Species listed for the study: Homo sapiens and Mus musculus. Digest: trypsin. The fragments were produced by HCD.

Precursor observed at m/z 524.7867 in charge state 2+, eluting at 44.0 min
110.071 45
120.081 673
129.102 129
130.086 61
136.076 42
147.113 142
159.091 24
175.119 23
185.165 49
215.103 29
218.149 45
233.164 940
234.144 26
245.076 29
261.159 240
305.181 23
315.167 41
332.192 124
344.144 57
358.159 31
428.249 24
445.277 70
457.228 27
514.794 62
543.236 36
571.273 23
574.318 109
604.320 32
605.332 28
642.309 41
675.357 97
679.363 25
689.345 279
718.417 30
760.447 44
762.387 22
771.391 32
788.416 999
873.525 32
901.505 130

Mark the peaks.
[(147.11, "y1"), (218.15, "y2"), (332.19, "y3"), (445.28, "y4"), (574.32, "y5"), (689.35, "y6"), (788.42, "y7"), (901.51, "y8"), (261.16, "b2"), (129.10, "y1-H2O"), (130.09, "y1-NH3"), (315.17, "y3-NH3"), (428.25, "y4-NH3"), (771.39, "y7-NH3"), (233.16, "a2"), (215.10, "internal VD"), (245.08, "internal DE"), (344.14, "internal VDE"), (358.16, "internal DEL"), (457.23, "internal IVDE"), (120.08, "immonium F")]

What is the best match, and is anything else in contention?
* FIVDELNAK, high, 99%

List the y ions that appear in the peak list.
y1, y2, y3, y4, y5, y6, y7 and y8.